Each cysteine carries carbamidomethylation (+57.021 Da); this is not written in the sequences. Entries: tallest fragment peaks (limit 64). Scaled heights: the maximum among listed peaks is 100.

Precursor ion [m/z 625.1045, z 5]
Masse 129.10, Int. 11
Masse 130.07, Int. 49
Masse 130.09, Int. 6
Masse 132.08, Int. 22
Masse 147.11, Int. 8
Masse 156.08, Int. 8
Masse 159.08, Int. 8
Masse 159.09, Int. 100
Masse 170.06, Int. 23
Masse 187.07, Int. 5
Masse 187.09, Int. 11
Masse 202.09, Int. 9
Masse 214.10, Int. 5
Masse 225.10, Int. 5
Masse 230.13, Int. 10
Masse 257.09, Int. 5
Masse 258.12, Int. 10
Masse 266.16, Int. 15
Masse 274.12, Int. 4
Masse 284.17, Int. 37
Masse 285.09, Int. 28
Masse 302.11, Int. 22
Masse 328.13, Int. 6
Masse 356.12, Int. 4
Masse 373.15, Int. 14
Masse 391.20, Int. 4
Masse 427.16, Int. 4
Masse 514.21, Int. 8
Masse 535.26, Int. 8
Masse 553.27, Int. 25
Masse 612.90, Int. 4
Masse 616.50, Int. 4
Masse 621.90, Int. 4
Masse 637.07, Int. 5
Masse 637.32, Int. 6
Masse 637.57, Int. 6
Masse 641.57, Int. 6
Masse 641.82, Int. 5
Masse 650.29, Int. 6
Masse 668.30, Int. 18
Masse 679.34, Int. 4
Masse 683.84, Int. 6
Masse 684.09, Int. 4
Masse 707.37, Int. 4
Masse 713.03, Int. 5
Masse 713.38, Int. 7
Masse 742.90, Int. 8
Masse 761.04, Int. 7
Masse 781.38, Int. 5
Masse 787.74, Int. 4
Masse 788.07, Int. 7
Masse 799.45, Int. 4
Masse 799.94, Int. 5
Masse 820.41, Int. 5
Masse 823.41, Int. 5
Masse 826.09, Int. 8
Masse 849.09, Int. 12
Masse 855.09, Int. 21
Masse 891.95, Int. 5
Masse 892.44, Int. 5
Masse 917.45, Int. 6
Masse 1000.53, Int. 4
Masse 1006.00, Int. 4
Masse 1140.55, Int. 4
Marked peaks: 159.09 W immonium, 284.17 y2, 553.27 y5, 302.11 b2, 855.09 y23^3+, 668.30 y6, 266.16 y2-H2O, 373.15 b3, 129.10 y1-H2O, 230.13 internal AW-CO, 258.12 internal AW, 147.11 y1, 742.90 y13^2+, 159.08 internal DA-CO, 535.26 y5-H2O, 826.09 y22^3+, 788.07 y21^3+ 13C, 650.29 y6-H2O, 130.09 y1-NH3, 225.10 internal SH, 781.38 y7, 187.07 internal DA, 274.12 a2, 427.16 internal SN[+0.9840]SH, 787.74 y21^3+, 391.20 y7^2+, 1000.53 y18^2+, 799.45 y14^2+
Best candidate: WDAWSN[+0.9840]SHHSDSLLSLRPLHIDGPDHK 80%; WDAWSNSHHSDSLLSLRPLHIDGPDHK selected as M+1 10%
The extra dalton could be deamidation or an isotope peak.
Protein: Beta-crystallin B3 (CRYBB3, P19141)
Organism: Bos taurus
Precursor neutral mass: 3120.486 Da

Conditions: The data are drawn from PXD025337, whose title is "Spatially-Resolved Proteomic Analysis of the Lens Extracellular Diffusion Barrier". This sample is of Bos taurus origin. Sample conditions: material: lens cortex (laser capture microdissected). Protease used: trypsin. The mass spectrometer used was Q Exactive Plus, with HCD as the fragmentation method.